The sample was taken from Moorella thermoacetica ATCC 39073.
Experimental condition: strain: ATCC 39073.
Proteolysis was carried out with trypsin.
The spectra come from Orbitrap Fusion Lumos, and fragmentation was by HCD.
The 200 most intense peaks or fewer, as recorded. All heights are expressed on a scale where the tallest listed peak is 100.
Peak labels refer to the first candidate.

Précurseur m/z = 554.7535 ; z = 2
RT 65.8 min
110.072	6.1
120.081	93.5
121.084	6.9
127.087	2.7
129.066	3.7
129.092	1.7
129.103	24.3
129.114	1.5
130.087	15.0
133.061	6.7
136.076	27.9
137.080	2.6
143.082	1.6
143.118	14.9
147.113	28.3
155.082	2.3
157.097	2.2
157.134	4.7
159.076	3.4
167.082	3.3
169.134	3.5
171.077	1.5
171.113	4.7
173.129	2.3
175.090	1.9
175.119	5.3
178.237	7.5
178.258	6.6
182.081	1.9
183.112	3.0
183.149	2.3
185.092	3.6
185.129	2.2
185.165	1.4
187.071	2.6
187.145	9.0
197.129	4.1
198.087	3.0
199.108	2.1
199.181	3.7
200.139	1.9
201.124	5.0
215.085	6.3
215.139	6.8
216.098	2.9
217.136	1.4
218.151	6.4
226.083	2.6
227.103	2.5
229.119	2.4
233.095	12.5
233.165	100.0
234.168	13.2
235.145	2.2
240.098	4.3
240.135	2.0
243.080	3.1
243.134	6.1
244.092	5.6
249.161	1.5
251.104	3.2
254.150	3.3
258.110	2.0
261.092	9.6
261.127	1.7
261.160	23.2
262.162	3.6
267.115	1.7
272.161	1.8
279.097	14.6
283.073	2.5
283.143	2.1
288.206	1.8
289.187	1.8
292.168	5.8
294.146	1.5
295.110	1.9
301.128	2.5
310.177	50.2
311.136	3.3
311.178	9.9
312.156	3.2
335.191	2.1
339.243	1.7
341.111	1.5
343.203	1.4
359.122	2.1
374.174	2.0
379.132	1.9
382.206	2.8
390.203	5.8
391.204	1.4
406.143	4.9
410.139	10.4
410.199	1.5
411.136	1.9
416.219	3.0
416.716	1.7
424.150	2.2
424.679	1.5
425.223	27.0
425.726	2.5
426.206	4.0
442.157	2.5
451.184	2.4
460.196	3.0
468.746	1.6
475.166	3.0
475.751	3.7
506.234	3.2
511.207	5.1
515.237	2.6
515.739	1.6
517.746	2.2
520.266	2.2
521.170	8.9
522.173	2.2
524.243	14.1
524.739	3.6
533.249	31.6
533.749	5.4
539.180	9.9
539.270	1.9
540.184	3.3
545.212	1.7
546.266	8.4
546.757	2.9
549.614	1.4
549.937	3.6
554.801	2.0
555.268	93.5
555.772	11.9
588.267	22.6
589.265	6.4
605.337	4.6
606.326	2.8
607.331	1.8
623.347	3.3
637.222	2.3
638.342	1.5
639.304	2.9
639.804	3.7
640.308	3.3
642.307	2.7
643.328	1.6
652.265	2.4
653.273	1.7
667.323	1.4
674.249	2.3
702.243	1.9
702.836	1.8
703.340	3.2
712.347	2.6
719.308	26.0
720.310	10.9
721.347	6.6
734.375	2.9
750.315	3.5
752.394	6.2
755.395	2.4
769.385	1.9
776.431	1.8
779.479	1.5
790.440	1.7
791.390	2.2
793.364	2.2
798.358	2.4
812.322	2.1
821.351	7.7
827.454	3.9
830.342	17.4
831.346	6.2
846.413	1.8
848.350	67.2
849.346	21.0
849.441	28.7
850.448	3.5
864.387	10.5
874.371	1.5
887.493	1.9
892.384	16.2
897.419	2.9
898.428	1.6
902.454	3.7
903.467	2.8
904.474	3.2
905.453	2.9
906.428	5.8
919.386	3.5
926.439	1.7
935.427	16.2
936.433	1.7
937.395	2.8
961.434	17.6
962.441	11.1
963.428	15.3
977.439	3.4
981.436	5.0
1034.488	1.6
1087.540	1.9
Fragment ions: imm(F) (120.081); imm(F) iso1 (121.084); y1-H2O+ (129.103); y1-NH3+ (130.087); imm(Y) (136.076); imm(Y) iso1 (137.080); y1+ (147.113); LE-CO internal (215.139); EM-CO internal (233.095); a2+ (233.165); a2+ iso1 (234.168); EM-H2O internal (243.080); LE internal (243.134); YD-CO internal (251.104); EM internal (261.092); b2+ (261.160); b2+ iso1 (262.162); MY-CO internal (267.115); YD internal (279.097); y2-H2O+ (292.168); MY internal (295.110); y2+ (310.177); y2+ iso1 (311.178); LEM internal (374.174); b3+ (390.203); b3+ iso1 (391.204); MYD internal (410.139); y6++ (424.679); EMYD internal (539.180); EMYD internal iso1 (540.184); y4+ (588.267); y4+ iso1 (589.265); y5+ (719.308); y5+ iso1 (720.310); y6-H2O+ (830.342); y6-H2O+ iso1 (831.346); y6+ (848.350); y6+ iso1 (849.346); y7+ (961.434); y7+ iso1 (962.441)
Suggested sequence: FLEMYDYK (99%)
Chemical formula: C53H73N9O15S
Calculated monoisotopic mass: 1107.4947 Da
Share of listed intensity explained: 49%
Bonds covered: 6 of 7
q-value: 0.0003
Neutral mass: 1107.492 Da